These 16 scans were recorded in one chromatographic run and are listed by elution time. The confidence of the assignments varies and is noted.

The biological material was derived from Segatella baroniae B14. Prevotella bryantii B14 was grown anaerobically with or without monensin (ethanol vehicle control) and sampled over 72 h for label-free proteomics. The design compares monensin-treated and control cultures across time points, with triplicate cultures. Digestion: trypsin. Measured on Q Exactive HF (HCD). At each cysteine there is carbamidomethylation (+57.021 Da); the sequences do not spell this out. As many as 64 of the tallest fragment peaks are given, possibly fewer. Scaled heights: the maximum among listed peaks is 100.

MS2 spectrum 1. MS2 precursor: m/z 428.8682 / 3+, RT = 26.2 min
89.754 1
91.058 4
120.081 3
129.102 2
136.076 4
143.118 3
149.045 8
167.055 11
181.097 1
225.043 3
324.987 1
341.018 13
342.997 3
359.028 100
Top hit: GIYQKDEM(ox)ER, tentative
Precursor neutral mass: 1283.583 Da
Ions assigned:
  136.076 Imm-Y
  143.118 a2

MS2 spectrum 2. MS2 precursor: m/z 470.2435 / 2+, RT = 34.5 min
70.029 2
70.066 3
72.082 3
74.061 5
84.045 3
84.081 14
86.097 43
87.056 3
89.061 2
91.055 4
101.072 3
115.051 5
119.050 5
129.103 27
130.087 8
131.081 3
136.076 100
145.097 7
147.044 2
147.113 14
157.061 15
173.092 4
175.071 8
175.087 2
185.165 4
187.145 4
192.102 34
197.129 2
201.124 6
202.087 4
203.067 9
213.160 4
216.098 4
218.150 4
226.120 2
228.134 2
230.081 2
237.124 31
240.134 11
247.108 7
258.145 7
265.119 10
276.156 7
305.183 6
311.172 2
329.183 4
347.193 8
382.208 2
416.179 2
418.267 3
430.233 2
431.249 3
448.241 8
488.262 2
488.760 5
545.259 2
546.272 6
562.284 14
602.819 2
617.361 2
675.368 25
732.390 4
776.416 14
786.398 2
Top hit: YTLNTAEK, firm
Formula: C41H66N10O15 | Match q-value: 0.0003 | Precursor neutral mass: 938.472 Da
Ions assigned:
  74.061 Imm-T
  84.045 Imm-E-H2O
  84.081 Imm-K-NH3
  86.097 Imm-L/I
  87.056 Imm-N
  129.103 y1-H2O
  130.087 y1-NH3
  136.076 Imm-Y
  145.097 internal-TA-CO
  147.113 y1
  173.092 internal-TA
  216.098 internal-NT
  228.134 internal-LN
  237.124 a2
  247.108 b2-H2O
  258.145 y2-H2O
  265.119 b2
  276.156 y2
  329.183 y3-H2O
  347.193 y3
  416.179 internal-NTAE
  430.233 y4-H2O
  448.241 y4
  545.259 y5-NH3
  562.284 y5
  675.368 y6
  776.416 y7
Likely interfering peptide: SDLNDKDAQLSAK (3+), giving b2 203.067, y2 218.150, y3 305.183, y4 418.267, y6 617.361, y7 732.390

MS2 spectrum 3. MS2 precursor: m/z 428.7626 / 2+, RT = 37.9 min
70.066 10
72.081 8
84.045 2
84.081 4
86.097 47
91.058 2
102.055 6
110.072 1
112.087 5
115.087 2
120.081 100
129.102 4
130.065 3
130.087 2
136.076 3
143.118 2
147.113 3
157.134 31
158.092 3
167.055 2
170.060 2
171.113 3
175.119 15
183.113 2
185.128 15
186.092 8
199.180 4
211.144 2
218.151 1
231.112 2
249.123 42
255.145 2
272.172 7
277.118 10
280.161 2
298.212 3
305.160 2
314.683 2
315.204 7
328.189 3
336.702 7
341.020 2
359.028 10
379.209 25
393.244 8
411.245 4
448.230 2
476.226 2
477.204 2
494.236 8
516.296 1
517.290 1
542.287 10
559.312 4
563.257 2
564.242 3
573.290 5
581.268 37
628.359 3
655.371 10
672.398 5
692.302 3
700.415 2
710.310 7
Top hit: ALLMRPR, firm
Formula: C37H69N13O8S | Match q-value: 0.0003 | Precursor neutral mass: 855.511 Da
Ions assigned:
  70.066 Imm-P
  86.097 Imm-L/I
  112.087 Imm-R-NH3
  157.134 a2
  158.092 y1-NH3
  175.119 y1
  185.128 b2
  255.145 y2-NH3
  272.172 y2
  280.161 y4^2+
  298.212 b3
  328.189 y5-NH3^2+
  336.702 y5^2+
  393.244 y6^2+
  411.245 b4-H2O
  542.287 y4-NH3
  559.312 y4
  655.371 y5-NH3
  672.398 y5
Likely interfering peptide: FESDGFR (2+), giving b2 277.118, y3 379.209, y4 494.236, y5 581.268, y6 710.310

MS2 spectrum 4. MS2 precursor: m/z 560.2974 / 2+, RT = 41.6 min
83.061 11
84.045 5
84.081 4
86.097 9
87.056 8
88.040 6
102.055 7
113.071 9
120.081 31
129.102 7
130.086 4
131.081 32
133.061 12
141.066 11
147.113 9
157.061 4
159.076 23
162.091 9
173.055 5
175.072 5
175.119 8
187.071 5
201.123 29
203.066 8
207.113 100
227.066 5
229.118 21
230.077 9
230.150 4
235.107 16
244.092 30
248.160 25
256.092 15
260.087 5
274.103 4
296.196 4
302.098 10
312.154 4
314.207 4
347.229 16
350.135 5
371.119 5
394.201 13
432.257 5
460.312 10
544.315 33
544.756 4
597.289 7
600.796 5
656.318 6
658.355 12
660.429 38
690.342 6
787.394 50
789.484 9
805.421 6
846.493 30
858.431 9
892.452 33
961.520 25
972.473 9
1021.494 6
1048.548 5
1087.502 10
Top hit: ASDGEVTLVTK, firm
Formula: C47H82N12O19 | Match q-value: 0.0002 | Precursor neutral mass: 1118.580 Da
Ions assigned:
  84.045 Imm-E-H2O
  84.081 Imm-K-NH3
  86.097 Imm-L/I
  88.040 Imm-D
  102.055 Imm-E
  129.102 y1-H2O
  130.086 y1-NH3
  131.081 a2
  141.066 b2-H2O
  147.113 y1
  159.076 b2
  230.150 y2-H2O
  248.160 y2
  256.092 b3-H2O
  260.087 internal-SDG
  274.103 b3
  296.196 internal-VTL-H2O
  302.098 internal-DGE
  314.207 internal-VTL
  347.229 y3
  460.312 y4
  660.429 y6
  846.493 y8
  961.520 y9
  1048.548 y10
Likely interfering peptide: VESFNPGGSVK (2+), giving b2 229.118, y7 658.355, y8 805.421, y9 892.452, y10 1021.494

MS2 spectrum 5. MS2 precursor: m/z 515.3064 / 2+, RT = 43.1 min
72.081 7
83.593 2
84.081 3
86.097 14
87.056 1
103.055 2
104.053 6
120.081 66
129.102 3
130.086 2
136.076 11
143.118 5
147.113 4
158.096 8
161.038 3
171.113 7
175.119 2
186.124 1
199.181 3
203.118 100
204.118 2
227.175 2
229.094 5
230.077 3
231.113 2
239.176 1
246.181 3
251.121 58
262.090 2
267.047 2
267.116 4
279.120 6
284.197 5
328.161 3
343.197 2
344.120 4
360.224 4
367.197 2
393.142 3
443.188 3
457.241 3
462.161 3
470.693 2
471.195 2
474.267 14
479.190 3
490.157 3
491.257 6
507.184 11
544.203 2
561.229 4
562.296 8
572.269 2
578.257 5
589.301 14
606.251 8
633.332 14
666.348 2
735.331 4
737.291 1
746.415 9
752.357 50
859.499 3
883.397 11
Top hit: AVILAAGTASR, good
Formula: C44H80N14O14 | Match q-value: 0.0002 | Precursor neutral mass: 1028.598 Da
Ions assigned:
  72.081 Imm-V
  86.097 Imm-L/I
  143.118 a2
  171.113 b2
  175.119 y1
  284.197 b3
  491.257 y5
  562.296 y6
  633.332 y7
  746.415 y8
  859.499 y9
Likely interfering peptide: FMYDNNVK (2+), giving y1 147.113, y2 246.181, y3 360.224, y4 474.267, y6 752.357, y7 883.397

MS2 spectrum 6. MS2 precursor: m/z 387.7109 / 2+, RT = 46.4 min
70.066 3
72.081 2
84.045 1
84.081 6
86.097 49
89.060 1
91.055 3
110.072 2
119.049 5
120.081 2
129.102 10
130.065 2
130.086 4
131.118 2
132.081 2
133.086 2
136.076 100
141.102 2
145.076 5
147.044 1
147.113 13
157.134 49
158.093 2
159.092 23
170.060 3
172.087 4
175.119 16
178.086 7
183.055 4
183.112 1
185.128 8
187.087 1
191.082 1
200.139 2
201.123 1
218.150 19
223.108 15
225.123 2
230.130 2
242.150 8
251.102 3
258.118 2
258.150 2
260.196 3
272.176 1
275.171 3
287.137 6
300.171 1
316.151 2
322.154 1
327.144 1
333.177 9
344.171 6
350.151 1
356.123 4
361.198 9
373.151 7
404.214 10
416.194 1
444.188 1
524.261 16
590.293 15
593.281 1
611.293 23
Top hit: ALWADAK, firm
Formula: C36H55N9O10 | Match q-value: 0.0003 | Precursor neutral mass: 773.407 Da
Ions assigned:
  84.081 Imm-K-NH3
  86.097 Imm-L/I
  129.102 y1-H2O
  130.086 y1-NH3
  147.113 y1
  157.134 a2
  159.092 Imm-W
  185.128 b2
  200.139 y2-H2O
  201.123 y2-NH3
  218.150 y2
  272.176 internal-LW-CO
  287.137 y5-NH3^2+
  300.171 internal-LW
  316.151 y3-NH3
  333.177 y3
  373.151 internal-WAD
  404.214 y4
  444.188 internal-WADA
  590.293 y5

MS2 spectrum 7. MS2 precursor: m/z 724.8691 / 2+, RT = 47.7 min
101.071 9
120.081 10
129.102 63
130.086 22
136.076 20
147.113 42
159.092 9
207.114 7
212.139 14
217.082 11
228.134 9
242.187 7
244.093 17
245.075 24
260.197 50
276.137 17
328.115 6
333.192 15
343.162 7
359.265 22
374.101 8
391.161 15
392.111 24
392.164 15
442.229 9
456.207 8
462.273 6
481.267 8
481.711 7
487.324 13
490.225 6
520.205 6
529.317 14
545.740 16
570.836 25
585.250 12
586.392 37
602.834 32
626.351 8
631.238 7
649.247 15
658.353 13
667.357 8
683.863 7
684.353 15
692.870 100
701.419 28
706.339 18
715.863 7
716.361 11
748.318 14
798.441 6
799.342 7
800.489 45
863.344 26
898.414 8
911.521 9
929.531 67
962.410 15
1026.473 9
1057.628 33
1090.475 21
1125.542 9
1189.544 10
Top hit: DEM(ox)KEVDVQVLK, firm
Formula: C61H105N15O23S | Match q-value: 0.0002 | Precursor neutral mass: 1447.724 Da
Ions assigned:
  101.071 Imm-Q
  129.102 y1-H2O
  130.086 y1-NH3
  147.113 y1
  217.082 a2
  228.134 internal-VQ
  242.187 y2-H2O
  245.075 b2
  260.197 y2
  276.137 internal-M(ox)K
  328.115 b3-CH4SO
  343.162 internal-DVQ
  359.265 y3
  374.101 b3-H2O
  392.111 b3
  442.229 internal-VDVQ
  456.207 b4-CH4SO
  481.711 b8^2+
  487.324 y4
  520.205 b4
  529.317 y9^2+
  545.740 b9^2+
  570.836 y10-CH4SO^2+
  585.250 b5-CH4SO
  586.392 y5
  602.834 y10^2+
  631.238 b5-H2O
  649.247 b5
  658.353 y11-H2O^2+
  667.357 y11^2+
  692.870 precursor-CH4SO^2+
  701.419 y6
  715.863 precursor-H2O^2+
  716.361 precursor-NH3^2+
  748.318 b6
  799.342 b7-CH4SO
  800.489 y7
  863.344 b7
  898.414 b8-CH4SO
  911.521 y8-H2O
  929.531 y8
  962.410 b8
  1026.473 b9-CH4SO
  1057.628 y9
  1090.475 b9
  1125.542 b10-CH4SO
  1189.544 b10

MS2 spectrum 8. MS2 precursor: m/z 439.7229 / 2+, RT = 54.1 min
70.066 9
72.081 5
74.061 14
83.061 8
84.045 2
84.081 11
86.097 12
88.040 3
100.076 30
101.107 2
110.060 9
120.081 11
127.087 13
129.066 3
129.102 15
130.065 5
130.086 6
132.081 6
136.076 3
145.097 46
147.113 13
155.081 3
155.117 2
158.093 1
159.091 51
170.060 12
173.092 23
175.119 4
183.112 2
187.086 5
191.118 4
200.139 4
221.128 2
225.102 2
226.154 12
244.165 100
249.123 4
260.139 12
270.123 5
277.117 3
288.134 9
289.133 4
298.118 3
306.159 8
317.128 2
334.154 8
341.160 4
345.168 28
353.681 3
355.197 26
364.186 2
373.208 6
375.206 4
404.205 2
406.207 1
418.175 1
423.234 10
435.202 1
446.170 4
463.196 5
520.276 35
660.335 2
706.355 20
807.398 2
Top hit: ATWFEPK, firm
Formula: C43H59N9O11 | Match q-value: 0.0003 | Precursor neutral mass: 877.431 Da
Ions assigned:
  70.066 Imm-P
  74.061 Imm-T
  84.045 Imm-E-H2O
  84.081 Imm-K-NH3
  101.107 Imm-K
  120.081 Imm-F
  129.102 y1-H2O
  130.086 y1-NH3
  145.097 a2
  147.113 y1
  155.081 b2-H2O
  159.091 Imm-W
  173.092 b2
  226.154 y2-H2O
  244.165 y2
  249.123 internal-FE-CO
  260.139 internal-TW-CO
  270.123 internal-TW-H2O
  277.117 internal-FE
  288.134 internal-TW
  306.159 internal-WF-CO
  334.154 internal-WF
  341.160 b3-H2O
  345.168 y5-NH3^2+
  353.681 y5^2+
  355.197 y3-H2O
  373.208 y3
  404.205 y6^2+
  435.202 internal-TWF
  463.196 internal-WFE
  520.276 y4
  706.355 y5
  807.398 y6

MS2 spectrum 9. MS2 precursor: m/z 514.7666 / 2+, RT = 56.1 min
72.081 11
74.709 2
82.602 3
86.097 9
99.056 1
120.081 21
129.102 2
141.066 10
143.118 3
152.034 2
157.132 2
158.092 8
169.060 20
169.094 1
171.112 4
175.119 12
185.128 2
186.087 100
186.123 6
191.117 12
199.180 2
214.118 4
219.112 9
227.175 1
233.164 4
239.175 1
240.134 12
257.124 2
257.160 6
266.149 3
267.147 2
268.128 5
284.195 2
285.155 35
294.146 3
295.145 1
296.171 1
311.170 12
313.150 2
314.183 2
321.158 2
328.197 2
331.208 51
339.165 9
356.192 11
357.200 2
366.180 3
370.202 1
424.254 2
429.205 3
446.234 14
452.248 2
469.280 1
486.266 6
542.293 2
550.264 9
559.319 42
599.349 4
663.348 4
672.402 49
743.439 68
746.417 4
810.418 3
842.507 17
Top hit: AFFLGAQM(ox)K, good
Formula: C48H73N11O12S | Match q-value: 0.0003 | Precursor neutral mass: 1027.519 Da
Ions assigned:
  86.097 Imm-L/I
  120.081 Imm-F
  129.102 y1-H2O
  191.117 a2
  219.112 b2
  294.146 y2
  366.180 b3
  486.266 y5-CH4SO
  550.264 y5
  599.349 y6-CH4SO
  663.348 y6
  746.417 y7-CH4SO
  810.418 y7
Likely interfering peptide: ANVAILDGVR (2+), giving y1 175.119, b2 186.087, b3 285.155, y3 331.208, b4 356.192, y4 446.234, y5 559.319, y6 672.402, y7 743.439, y8 842.507

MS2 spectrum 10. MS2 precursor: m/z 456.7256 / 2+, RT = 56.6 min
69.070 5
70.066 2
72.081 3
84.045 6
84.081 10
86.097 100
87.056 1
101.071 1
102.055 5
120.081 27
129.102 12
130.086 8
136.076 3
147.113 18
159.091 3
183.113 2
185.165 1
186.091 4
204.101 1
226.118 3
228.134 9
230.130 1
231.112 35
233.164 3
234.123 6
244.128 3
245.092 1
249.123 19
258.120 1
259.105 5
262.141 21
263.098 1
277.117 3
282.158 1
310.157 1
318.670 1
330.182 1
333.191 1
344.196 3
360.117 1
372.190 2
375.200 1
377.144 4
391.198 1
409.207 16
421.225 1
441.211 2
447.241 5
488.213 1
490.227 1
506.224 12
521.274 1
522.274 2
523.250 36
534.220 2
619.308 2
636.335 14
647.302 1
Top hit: EFINFDK, firm
Formula: C43H61N9O13 | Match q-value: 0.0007 | Precursor neutral mass: 911.437 Da
Ions assigned:
  84.045 Imm-E-H2O
  84.081 Imm-K-NH3
  86.097 Imm-L/I
  87.056 Imm-N
  102.055 a1
  120.081 Imm-F
  129.102 y1-H2O
  130.086 y1-NH3
  147.113 y1
  228.134 internal-IN
  244.128 y2-H2O
  249.123 a2
  259.105 b2-H2O
  262.141 y2
  277.117 b2
  310.157 y5-NH3^2+
  318.670 y5^2+
  372.190 b3-H2O
  375.200 internal-FIN
  377.144 internal-NFD
  391.198 y3-H2O
  409.207 y3
  490.227 internal-INFD
  506.224 y4-NH3
  522.274 internal-FINF
  523.250 y4
  619.308 y5-NH3
  636.335 y5

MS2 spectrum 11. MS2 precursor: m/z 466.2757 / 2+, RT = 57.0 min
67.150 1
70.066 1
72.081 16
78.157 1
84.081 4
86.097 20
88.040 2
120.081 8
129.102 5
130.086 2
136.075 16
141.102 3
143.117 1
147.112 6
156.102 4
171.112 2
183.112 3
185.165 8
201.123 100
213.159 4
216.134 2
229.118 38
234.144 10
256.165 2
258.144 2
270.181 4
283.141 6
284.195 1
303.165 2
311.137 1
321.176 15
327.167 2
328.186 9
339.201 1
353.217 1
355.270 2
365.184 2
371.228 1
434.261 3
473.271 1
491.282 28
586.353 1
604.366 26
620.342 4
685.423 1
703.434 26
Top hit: DIVLGLSSK, firm
Formula: C41H74N10O14 | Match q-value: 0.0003 | Precursor neutral mass: 930.537 Da
Ions assigned:
  72.081 Imm-V
  84.081 Imm-K-NH3
  86.097 Imm-L/I
  88.040 a1
  129.102 y1-H2O
  130.086 y1-NH3
  143.117 internal-LG-CO
  147.112 y1
  171.112 internal-LG
  185.165 internal-IV-CO
  201.123 a2
  213.159 internal-IV
  216.134 y2-H2O
  229.118 b2
  234.144 y2
  258.144 internal-GLS
  270.181 internal-VLG
  284.195 internal-LGL
  303.165 y3-H2O
  321.176 y3
  328.186 b3
  371.228 internal-LGLS
  434.261 y4
  473.271 y5-H2O
  491.282 y5
  586.353 y6-H2O
  604.366 y6
  685.423 y7-H2O
  703.434 y7

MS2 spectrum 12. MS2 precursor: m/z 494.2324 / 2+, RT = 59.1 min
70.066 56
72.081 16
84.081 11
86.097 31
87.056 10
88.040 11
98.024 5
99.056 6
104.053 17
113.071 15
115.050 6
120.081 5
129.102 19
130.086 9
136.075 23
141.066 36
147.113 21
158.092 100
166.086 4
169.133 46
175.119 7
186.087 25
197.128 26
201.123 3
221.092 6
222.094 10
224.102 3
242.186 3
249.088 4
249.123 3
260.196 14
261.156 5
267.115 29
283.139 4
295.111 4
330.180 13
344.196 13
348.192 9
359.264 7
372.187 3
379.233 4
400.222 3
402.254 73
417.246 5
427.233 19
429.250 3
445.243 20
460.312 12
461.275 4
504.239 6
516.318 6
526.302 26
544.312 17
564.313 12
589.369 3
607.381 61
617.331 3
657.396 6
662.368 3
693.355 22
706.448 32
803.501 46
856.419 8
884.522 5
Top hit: MYEFLER, firm
Formula: C45H66N10O13S | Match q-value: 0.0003 | Precursor neutral mass: 986.450 Da
Ions assigned:
  86.097 Imm-L/I
  104.053 Imm-M
  120.081 Imm-F
  136.075 Imm-Y
  158.092 y1-NH3
  175.119 y1
  267.115 a2
  295.111 b2
  400.222 y3-NH3
  417.246 y3
  564.313 y4
  693.355 y5
  856.419 y6
Likely interfering peptide: NAPVFTVIK (2+), giving y1 147.113, b2 186.087, y2 260.196, b3 283.139, y3 359.264, y4 460.312, y5 607.381, y6 706.448, y7 803.501

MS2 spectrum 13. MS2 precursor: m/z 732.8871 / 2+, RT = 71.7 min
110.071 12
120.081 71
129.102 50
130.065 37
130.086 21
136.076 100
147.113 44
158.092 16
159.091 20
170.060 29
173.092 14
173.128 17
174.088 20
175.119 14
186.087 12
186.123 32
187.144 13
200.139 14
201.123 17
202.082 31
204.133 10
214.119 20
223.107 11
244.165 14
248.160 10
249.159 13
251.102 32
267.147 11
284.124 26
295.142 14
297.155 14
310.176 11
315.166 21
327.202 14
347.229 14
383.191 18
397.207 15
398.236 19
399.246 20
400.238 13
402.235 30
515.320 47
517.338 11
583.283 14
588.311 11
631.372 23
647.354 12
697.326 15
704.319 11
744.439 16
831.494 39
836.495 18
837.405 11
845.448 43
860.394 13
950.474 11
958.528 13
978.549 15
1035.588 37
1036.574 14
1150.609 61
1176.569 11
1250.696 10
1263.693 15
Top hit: NSLDGFSLNGLTVK, firm
Formula: C64H105N17O22 | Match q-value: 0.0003 | Precursor neutral mass: 1463.760 Da
Ions assigned:
  120.081 Imm-F
  129.102 y1-H2O
  130.086 y1-NH3
  147.113 y1
  174.088 a2
  202.082 b2
  297.155 b3-H2O
  315.166 b3
  347.229 y3
  398.236 internal-LNGL
  517.338 y5
  631.372 y6
  831.494 y8
  1035.588 y10
  1150.609 y11
  1263.693 y12

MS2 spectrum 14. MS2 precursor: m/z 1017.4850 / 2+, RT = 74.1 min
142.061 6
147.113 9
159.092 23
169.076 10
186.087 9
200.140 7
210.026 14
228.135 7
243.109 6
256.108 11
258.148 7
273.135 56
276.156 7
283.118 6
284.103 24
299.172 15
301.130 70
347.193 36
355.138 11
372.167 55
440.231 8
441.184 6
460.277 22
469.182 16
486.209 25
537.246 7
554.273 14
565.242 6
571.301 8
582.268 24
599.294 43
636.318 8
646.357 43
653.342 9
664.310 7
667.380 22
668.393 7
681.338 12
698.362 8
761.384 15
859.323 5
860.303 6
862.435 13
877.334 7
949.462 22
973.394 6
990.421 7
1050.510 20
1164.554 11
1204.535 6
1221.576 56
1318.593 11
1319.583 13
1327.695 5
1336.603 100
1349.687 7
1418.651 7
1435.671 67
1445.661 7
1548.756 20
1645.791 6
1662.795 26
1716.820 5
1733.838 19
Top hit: NWANLVDGNTSTDWIAEK, firm
Formula: C89H132N24O31 | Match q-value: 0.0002 | Precursor neutral mass: 2032.955 Da
Ions assigned:
  147.113 y1
  159.092 Imm-W
  186.087 internal-AN
  200.140 internal-NL-CO
  228.135 internal-NL
  258.148 y2-H2O
  273.135 a2
  276.156 y2
  283.118 b2-H2O
  284.103 b2-NH3
  299.172 internal-ANL
  301.130 b2
  347.193 y3
  355.138 b3-NH3
  372.167 b3
  460.277 y4
  469.182 b4-NH3
  486.209 b4
  571.301 a5
  582.268 b5-NH3
  599.294 b5
  646.357 y5
  681.338 b6-NH3
  698.362 b6
  761.384 y6
  862.435 y7
  949.462 y8
  1050.510 y9
  1164.554 y10
  1221.576 y11
  1318.593 y12-H2O
  1319.583 y12-NH3
  1336.603 y12
  1418.651 y13-NH3
  1435.671 y13
  1548.756 y14
  1662.795 y15
  1716.820 y16-NH3
  1733.838 y16

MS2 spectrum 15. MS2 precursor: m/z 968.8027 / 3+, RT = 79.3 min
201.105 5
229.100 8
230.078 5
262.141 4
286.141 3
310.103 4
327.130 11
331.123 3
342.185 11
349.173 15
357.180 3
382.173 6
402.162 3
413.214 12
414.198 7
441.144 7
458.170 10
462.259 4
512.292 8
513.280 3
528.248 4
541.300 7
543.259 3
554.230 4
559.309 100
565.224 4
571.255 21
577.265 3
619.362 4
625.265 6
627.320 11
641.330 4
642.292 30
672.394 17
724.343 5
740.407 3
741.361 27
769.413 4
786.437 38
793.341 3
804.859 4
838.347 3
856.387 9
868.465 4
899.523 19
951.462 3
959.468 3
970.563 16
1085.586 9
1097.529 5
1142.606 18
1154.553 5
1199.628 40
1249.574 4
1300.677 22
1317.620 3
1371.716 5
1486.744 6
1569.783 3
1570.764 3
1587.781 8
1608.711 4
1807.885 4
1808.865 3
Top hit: NDPMLAVDIQGYTDATGGDAINLPLSDK, firm
Formula: C124H198N32O46S | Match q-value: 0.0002 | Precursor neutral mass: 2903.386 Da
Ions assigned:
  201.105 internal-PM-CO
  229.100 internal-PM
  230.078 b2
  262.141 y2
  286.141 internal-AVD
  310.103 b3-NH3
  327.130 b3
  331.123 internal-TGGD
  342.185 internal-PML
  349.173 y3
  357.180 internal-DIQ
  414.198 internal-DIQG
  441.144 b4-NH3
  458.170 b4
  462.259 y4
  512.292 internal-PMLAV
  541.300 y5-H2O
  543.259 a5
  554.230 b5-NH3
  559.309 y5
  571.255 b5
  625.265 b6-NH3
  627.320 internal-PMLAVD
  642.292 b6
  672.394 y6
  741.361 b7
  769.413 y7-NH3
  786.437 y7
  856.387 b8
  899.523 y8
  951.462 b9-H2O
  959.468 y19-H2O^2+
  970.563 y9
  1085.586 y10
  1097.529 b10
  1142.606 y11
  1154.553 b11
  1199.628 y12
  1300.677 y13
  1317.620 b12
  1371.716 y14
  1486.744 y15
  1569.783 y16-H2O
  1570.764 y16-NH3
  1587.781 y16
  1807.885 y18

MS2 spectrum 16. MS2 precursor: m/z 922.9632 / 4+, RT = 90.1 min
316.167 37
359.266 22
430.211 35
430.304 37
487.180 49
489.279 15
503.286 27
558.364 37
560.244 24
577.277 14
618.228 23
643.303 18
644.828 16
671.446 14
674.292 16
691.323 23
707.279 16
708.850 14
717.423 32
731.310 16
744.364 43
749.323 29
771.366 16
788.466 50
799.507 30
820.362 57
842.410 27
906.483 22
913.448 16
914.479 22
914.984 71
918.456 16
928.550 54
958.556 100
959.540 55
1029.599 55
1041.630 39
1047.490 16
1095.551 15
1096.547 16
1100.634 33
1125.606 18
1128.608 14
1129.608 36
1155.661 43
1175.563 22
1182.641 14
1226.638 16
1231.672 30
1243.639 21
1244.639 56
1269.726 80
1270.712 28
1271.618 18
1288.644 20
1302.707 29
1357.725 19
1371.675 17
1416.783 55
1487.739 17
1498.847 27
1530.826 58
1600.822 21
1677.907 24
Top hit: EIM(ox)DMLAPEGPVYQAGTLSGNPVAMAAGIATLDQLK, fair; or EIMDM(ox)LAPEGPVYQAGTLSGNPVAMAAGIATLDQLK, speculative
Localization is not certain.
Precursor neutral mass: 3687.824 Da
Ions assigned (first sequence):
  487.180 b4-H2O
  503.286 y4
  618.228 b5-H2O
  717.423 y6
  731.310 b6-H2O
  749.323 b6
  788.466 y7
  820.362 b7
  918.456 precursor-H2O^4+
  958.556 y9
  1029.599 y10
  1100.634 y11
  1231.672 y12
  1302.707 y13
  1498.847 y15